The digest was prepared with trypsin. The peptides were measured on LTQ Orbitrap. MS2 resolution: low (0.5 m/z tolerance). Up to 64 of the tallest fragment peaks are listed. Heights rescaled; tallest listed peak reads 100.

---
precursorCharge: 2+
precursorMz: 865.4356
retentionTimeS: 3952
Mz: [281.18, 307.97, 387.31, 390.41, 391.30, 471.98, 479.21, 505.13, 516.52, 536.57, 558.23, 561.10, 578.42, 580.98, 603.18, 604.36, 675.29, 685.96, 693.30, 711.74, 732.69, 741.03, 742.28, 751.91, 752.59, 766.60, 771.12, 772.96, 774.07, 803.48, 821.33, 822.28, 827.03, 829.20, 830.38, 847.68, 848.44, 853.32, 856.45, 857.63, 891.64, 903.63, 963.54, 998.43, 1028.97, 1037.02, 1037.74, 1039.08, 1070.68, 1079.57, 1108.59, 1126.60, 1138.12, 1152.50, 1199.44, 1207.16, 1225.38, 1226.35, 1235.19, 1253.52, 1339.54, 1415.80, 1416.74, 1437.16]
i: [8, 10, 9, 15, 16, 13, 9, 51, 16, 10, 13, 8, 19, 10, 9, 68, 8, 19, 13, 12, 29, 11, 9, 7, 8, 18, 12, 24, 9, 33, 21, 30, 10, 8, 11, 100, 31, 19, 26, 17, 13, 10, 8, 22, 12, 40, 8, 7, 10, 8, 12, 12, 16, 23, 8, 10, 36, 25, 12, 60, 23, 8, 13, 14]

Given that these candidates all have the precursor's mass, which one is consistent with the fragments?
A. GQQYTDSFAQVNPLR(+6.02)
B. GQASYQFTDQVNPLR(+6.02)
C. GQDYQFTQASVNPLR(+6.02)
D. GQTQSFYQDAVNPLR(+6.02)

Candidate A, GQQYTDSFAQVNPLR(+6.02). Matched b and y ions: 16 for A, 10 for B, 8 for C and 8 for D.

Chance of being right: 99%
Ion assignments:
* 391.30 = y3
* 505.13 = y4
* 561.10 = b5-NH3
* 578.42 = b5
* 604.36 = y5
* 675.29 = b6-H2O
* 693.30 = b6
* 772.96 = y13++
* 803.48 = y7
* 856.45 = prec-H2O++
* 998.43 = b9
* 1037.74 = y9
* 1108.59 = b10-H2O
* 1126.60 = b10
* 1152.50 = y10
* 1225.38 = b11
* 1226.35 = b11 iso1
* 1253.52 = y11
* 1339.54 = b12
* 1416.74 = y12